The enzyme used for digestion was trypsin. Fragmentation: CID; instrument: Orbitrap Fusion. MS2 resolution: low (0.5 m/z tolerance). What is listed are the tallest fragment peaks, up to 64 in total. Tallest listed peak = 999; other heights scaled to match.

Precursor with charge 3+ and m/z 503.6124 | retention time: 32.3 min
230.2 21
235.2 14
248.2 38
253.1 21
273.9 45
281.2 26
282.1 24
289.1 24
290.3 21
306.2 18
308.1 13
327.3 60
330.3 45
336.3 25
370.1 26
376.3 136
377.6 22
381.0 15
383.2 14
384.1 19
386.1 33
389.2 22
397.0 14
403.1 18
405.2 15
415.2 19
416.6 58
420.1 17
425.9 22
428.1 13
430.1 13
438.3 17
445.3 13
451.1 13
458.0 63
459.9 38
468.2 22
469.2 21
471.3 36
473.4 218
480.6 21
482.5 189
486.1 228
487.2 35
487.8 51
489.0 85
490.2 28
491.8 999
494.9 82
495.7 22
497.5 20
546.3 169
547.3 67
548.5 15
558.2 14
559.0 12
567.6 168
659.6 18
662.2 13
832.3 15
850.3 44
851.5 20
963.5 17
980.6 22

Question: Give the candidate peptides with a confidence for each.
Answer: (tmt)-DDSDSTLK(ac)K(tmt) (prob. 99%)

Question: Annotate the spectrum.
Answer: y(1) = 376.3, y(2) = 546.3, y(3)++ = 330.3, b(6) = 850.3, b(7)++ = 482.5, b(8)++ = 567.6, b(7)-H2O++ or y(6)-NH3++ = 473.4

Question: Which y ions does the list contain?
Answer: y1, y2 and y3.

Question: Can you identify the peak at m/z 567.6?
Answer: The peak at m/z 567.6 belongs to b(8)++, i.e. the first 8 residues (DDSDSTLK), charge 2+.